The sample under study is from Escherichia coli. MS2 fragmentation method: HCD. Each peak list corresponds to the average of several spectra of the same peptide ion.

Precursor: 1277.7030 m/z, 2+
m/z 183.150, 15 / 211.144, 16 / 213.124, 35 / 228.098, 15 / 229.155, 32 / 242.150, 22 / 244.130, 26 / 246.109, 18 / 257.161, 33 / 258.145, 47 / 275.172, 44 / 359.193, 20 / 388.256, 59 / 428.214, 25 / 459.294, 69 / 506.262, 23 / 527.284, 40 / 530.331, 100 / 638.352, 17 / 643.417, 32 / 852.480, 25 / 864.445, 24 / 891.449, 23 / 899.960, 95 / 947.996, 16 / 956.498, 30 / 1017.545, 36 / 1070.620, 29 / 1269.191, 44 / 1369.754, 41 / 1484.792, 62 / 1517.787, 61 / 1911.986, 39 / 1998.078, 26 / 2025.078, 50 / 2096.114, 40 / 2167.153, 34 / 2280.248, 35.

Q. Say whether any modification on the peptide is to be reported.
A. Negative.

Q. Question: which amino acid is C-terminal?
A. Lysine, symbol K.

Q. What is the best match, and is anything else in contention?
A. SSAIFINAGRGPVVDENALIAALQK
Assignment confidence: secure, 99%

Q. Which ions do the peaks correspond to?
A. b3-H2O+ (228.098); int LQ (242.150); b3+ (246.109); y2-H2O+ (257.161); y2-NH3+ (258.145); y2+ (275.172); b4+ (359.193); y3+ (388.256); int ENAL (428.214); y4+ (459.294); b5+ (506.262); y5+ (530.331); y6+ (643.417); b17++ (864.445); b18-NH3++ (891.449); b18++ (899.960); b19-NH3++ (947.996); b19++ (956.498); b10+ (1017.545); y10+ (1070.620); prec-NH3++ (1269.191); b14+ (1369.754); b15+ (1484.792); b19+ (1911.986); b20+ (2025.078); b21+ (2096.114); b22+ (2167.153); b23+ (2280.248)

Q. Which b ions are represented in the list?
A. b3, b4, b5, b10, b14, b15, b17, b18, b19, b20, b21, b22 and b23.

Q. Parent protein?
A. Glyoxylate/hydroxypyruvate reductase B (ghrB, P37666), residues 228 to 252.

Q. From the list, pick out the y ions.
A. y2, y3, y4, y5, y6 and y10.